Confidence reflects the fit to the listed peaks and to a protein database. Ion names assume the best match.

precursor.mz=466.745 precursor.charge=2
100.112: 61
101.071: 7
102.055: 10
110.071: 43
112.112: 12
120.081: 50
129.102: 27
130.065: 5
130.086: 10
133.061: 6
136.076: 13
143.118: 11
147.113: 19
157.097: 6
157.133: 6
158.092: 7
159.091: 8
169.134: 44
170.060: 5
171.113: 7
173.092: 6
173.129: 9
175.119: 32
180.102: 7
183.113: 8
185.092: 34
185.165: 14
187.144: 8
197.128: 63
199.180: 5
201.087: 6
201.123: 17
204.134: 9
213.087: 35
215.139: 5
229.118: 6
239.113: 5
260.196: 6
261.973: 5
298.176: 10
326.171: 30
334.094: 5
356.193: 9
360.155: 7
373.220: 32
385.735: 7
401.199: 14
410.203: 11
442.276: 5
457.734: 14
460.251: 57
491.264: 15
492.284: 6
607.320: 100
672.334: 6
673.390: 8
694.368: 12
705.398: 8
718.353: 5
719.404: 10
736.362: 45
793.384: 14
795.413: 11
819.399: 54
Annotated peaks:
y(1) 175.119
y(3) 373.220
y(4) 460.251
y(5) 607.320
y(6) 736.362
y(7) 793.384
b(2) 197.128
b(3) 326.171
y(1)-NH3 158.092
y(3)-NH3 356.193
y(6)-H2O 718.353
a(1) 112.112
a(2) 169.134
a(3) 298.176
internal SP-CO 157.097
internal SP 185.092
imm E 102.055
imm F 120.081
Match: [Delta:H(2)C(2)]-LGEFSPTR
Probability correct: 65%
Measured neutral mass: 931.475 Da

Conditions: Proteins were subjected to digestion with trypsin. Acquisition details: instrument Orbitrap Exploris 480, fragmentation HCD.